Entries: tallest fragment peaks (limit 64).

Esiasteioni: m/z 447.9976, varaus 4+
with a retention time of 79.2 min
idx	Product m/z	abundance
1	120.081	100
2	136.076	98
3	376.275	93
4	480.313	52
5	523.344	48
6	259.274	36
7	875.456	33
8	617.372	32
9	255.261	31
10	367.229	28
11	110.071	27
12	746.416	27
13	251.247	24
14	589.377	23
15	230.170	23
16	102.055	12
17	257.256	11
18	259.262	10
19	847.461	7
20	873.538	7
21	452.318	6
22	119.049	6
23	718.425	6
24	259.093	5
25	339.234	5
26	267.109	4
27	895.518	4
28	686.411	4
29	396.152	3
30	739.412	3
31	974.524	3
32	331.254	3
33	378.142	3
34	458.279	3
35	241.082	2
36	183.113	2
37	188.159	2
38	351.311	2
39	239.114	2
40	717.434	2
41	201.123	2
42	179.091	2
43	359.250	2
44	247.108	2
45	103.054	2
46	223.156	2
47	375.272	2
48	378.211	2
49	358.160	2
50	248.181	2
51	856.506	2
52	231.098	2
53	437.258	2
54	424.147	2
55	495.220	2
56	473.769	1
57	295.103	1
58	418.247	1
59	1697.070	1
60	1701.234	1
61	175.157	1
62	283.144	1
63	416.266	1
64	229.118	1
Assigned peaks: F immonium at 120.08, Y immonium at 136.08, y1 at 376.28, b2 at 480.31, y2 at 523.34, b5 at 875.46, b3 at 617.37, b1 at 367.23, H immonium at 110.07, b4 at 746.42, a3 at 589.38, whole tag at 230.17, E immonium at 102.06, a5 at 847.46, a2 at 452.32, int(EE) at 259.09, a1 at 339.23, int(HE) at 267.11, y3 at 686.41, int(HEE) at 396.15, b6 at 974.52, int(HEE-H2O) at 378.14, int(EE-H2O) at 241.08, int(HE-CO) at 239.11, int(EV-CO) at 201.12, y1-NH3 at 359.25, int(EEV) at 358.16, int(EE-CO) at 231.10, int(HEEV) at 495.22, int(EV) at 229.12
Ranked matches:
1. [TMT6plex]-HLHEEVEYFK[TMT6plex] (99%)
Chemical formula: C78[13C]8H127N17[15N]2O22
Monoisotopic mass: 1787.9612 Da
Share of listed intensity explained: 78%
Measured neutral mass: 1787.961 Da
Order not shown by the fragments: none

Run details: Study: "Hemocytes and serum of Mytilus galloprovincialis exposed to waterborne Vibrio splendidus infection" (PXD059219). The sample originates from Mytilus galloprovincialis. Protein cleavage by trypsin. Instrument of acquisition: LTQ Orbitrap Elite.